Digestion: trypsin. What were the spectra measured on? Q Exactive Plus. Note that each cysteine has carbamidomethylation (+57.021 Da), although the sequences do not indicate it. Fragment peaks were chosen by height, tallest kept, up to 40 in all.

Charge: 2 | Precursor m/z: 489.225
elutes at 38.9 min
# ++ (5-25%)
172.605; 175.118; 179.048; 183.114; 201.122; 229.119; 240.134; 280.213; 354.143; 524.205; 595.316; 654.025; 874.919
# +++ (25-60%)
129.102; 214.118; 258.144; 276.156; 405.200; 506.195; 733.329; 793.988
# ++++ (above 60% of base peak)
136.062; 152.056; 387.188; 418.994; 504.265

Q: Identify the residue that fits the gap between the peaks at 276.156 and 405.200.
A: Spacing 129.044 -> glutamate (E), residue mass 129.043.

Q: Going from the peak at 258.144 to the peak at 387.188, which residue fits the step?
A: The difference is 129.044, which corresponds to glutamate (E), residue mass 129.043.

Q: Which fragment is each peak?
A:
mz,ion
276.16,y2+
405.20,y3+
258.14,b2+
387.19,b3+
129.10,y1-H2O+
240.13,b2-H2O+

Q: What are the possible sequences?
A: KEEGEEEK
Posterior probability: 0.90

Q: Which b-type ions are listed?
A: b2 and b3.